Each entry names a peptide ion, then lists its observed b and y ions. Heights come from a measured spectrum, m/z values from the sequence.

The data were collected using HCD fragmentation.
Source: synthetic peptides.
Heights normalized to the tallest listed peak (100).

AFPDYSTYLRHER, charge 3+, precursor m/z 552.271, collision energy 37
<p m="175.119" h="53"/> [y(1)]
<p m="219.113" h="7"/> [b(2)]
<p m="304.162" h="5"/> [y(2)]
<p m="355.706" h="2"/> [y(5)^2]
<p m="437.238" h="2"/> [y(6)^2]
<p m="441.220" h="12"/> [y(3)]
<p m="487.762" h="5"/> [y(7)^2]
<p m="531.278" h="20"/> [y(8)^2]
<p m="612.810" h="100"/> [y(9)^2]
<p m="670.323" h="76"/> [y(10)^2]
<p m="718.849" h="58"/> [y(11)^2]

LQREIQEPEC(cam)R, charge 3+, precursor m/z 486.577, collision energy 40
<p m="175.119" h="22"/> [y(1)]
<p m="199.629" h="1"/> [b(3)^2]
<p m="242.150" h="5"/> [b(2)]
<p m="264.150" h="7"/> [b(4)^2]
<p m="281.126" h="22"/> [y(4)^2]
<p m="320.692" h="2"/> [b(5)^2]
<p m="335.150" h="50"/> [y(2)]
<p m="384.722" h="1"/> [b(6)^2]
<p m="398.251" h="9"/> [b(3)]
<p m="464.192" h="24"/> [y(3)]
<p m="527.294" h="38"/> [b(4)]
<p m="561.245" h="100"/> [y(4)]
<p m="608.791" h="6"/> [y(9)^2]
<p m="640.378" h="20"/> [b(5)]
<p m="672.820" h="8"/> [y(10)^2]
<p m="690.288" h="14"/> [y(5)]
<p m="768.436" h="13"/> [b(6)]
<p m="818.346" h="4"/> [y(6)]
<p m="897.479" h="4"/> [b(7)]
<p m="1060.473" h="1"/> [y(8)]

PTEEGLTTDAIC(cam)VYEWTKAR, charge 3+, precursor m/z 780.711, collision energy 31
<p m="175.119" h="21"/> [y(1)]
<p m="199.108" h="27"/> [b(2)]
<p m="246.156" h="12"/> [y(2)]
<p m="328.150" h="12"/> [b(3)]
<p m="374.251" h="16"/> [y(3)]
<p m="457.193" h="16"/> [b(4)]
<p m="475.299" h="23"/> [y(4)]
<p m="477.246" h="11"/> [y(7)^2]
<p m="606.795" h="15"/> [y(9)^2]
<p m="627.298" h="22"/> [b(6)]
<p m="661.378" h="44"/> [y(5)]
<p m="663.337" h="11"/> [y(10)^2]
<p m="698.856" h="7"/> [y(11)^2]
<p m="728.346" h="10"/> [b(7)]
<p m="756.369" h="8"/> [y(12)^2]
<p m="790.421" h="40"/> [y(6)]
<p m="806.893" h="10"/> [y(13)^2]
<p m="857.417" h="23"/> [y(14)^2]
<p m="942.470" h="17"/> [y(16)^2]
<p m="944.421" h="23"/> [b(9)]
<p m="953.484" h="100"/> [y(7)]
<p m="1006.991" h="8"/> [y(17)^2]
<p m="1015.458" h="19"/> [b(10)]
<p m="1052.552" h="36"/> [y(8)]
<p m="1071.512" h="23"/> [y(18)^2]
<p m="1122.036" h="10"/> [y(19)^2]
<p m="1128.542" h="16"/> [b(11)]
<p m="1212.583" h="75"/> [y(9)]
<p m="1325.667" h="14"/> [y(10)]
<p m="1396.704" h="9"/> [y(11)]
<p m="1511.731" h="11"/> [y(12)]

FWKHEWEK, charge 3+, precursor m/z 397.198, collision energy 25
<p m="147.113" h="14"/> [y(1)]
<p m="276.155" h="4"/> [y(2)]
<p m="300.158" h="5"/> [b(4)^2]
<p m="334.155" h="9"/> [b(2)]
<p m="364.672" h="15"/> [y(5)^2]
<p m="364.679" h="15"/> [b(5)^2]
<p m="428.719" h="39"/> [y(6)^2]
<p m="457.719" h="6"/> [b(6)^2]
<p m="462.235" h="14"/> [y(3)]
<p m="521.759" h="100"/> [y(7)^2]
<p m="591.277" h="16"/> [y(4)]
<p m="599.309" h="2"/> [b(4)]
<p m="728.336" h="44"/> [y(5)]
<p m="856.431" h="8"/> [y(6)]
<p m="914.431" h="3"/> [b(6)]

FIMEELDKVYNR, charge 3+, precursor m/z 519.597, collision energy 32
<p m="175.119" h="4"/> [y(1)]
<p m="261.160" h="12"/> [b(2)]
<p m="289.162" h="3"/> [y(2)]
<p m="340.198" h="3"/> [y(5)^2]
<p m="392.200" h="1"/> [b(3)]
<p m="397.711" h="2"/> [y(6)^2]
<p m="452.225" h="18"/> [y(3)]
<p m="454.253" h="4"/> [y(7)^2]
<p m="518.775" h="17"/> [y(8)^2]
<p m="551.294" h="16"/> [y(4)]
<p m="583.296" h="20"/> [y(9)^2]
<p m="648.816" h="100"/> [y(10)^2]
<p m="679.389" h="16"/> [y(5)]
<p m="705.358" h="14"/> [y(11)^2]
<p m="794.416" h="22"/> [y(6)]
<p m="907.500" h="12"/> [y(7)]
<p m="1036.542" h="12"/> [y(8)]
<p m="1165.585" h="6"/> [y(9)]
<p m="1296.625" h="1"/> [y(10)]

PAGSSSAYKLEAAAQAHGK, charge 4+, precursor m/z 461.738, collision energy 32
<p m="147.113" h="20"/> [y(1)]
<p m="169.097" h="57"/> [b(2)]
<p m="171.100" h="7"/> [y(3)^2]
<p m="204.134" h="45"/> [y(2)]
<p m="206.619" h="4"/> [y(4)^2]
<p m="226.119" h="20"/> [b(3)]
<p m="270.648" h="6"/> [y(5)^2]
<p m="306.167" h="36"/> [y(6)^2]
<p m="313.151" h="26"/> [b(4)]
<p m="341.193" h="81"/> [y(3)]
<p m="341.685" h="17"/> [y(7)^2]
<p m="377.204" h="31"/> [y(8)^2]
<p m="400.183" h="12"/> [b(5)]
<p m="412.230" h="100"/> [y(4)]
<p m="441.725" h="14"/> [y(9)^2]
<p m="481.751" h="17"/> [b(10)^2]
<p m="482.256" h="12"/> [y(14)^3]
<p m="487.215" h="11"/> [b(6)]
<p m="498.267" h="18"/> [y(10)^2]
<p m="511.267" h="10"/> [y(15)^3]
<p m="540.289" h="51"/> [y(5)]
<p m="546.272" h="39"/> [b(11)^2]
<p m="558.252" h="33"/> [b(7)]
<p m="562.315" h="27"/> [y(11)^2]
<p m="581.791" h="48"/> [b(12)^2]
<p m="582.964" h="7"/> [y(18)^3]
<p m="611.326" h="96"/> [y(6)]
<p m="617.309" h="20"/> [b(13)^2]
<p m="643.846" h="28"/> [y(12)^2]
<p m="679.365" h="18"/> [y(13)^2]
<p m="682.363" h="41"/> [y(7)]
<p m="721.315" h="35"/> [b(8)]
<p m="722.881" h="26"/> [y(14)^2]
<p m="753.400" h="44"/> [y(8)]
<p m="766.397" h="25"/> [y(15)^2]
<p m="809.913" h="11"/> [y(16)^2]
<p m="838.424" h="14"/> [y(17)^2]
<p m="849.410" h="11"/> [b(9)]
<p m="849.416" h="11"/> [b(18)^2]
<p m="882.443" h="26"/> [y(9)]
<p m="995.527" h="28"/> [y(10)]
<p m="1123.622" h="5"/> [y(11)]

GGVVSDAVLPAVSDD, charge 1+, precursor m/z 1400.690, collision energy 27
<p m="214.119" h="2"/> [b(3)]
<p m="249.072" h="1"/> [y(2)]
<p m="313.187" h="5"/> [b(4)]
<p m="336.104" h="2"/> [y(3)]
<p m="400.219" h="2"/> [b(5)]
<p m="435.172" h="5"/> [y(4)]
<p m="515.246" h="3"/> [b(6)]
<p m="586.283" h="30"/> [b(7)]
<p m="603.262" h="100"/> [y(6)]
<p m="685.352" h="44"/> [b(8)]
<p m="716.346" h="43"/> [y(7)]
<p m="798.436" h="38"/> [b(9)]
<p m="815.415" h="2"/> [y(8)]
<p m="886.452" h="1"/> [y(9)]
<p m="895.488" h="4"/> [b(10)]
<p m="966.525" h="8"/> [b(11)]
<p m="1065.594" h="11"/> [b(12)]
<p m="1088.511" h="1"/> [y(11)]
<p m="1152.626" h="1"/> [b(13)]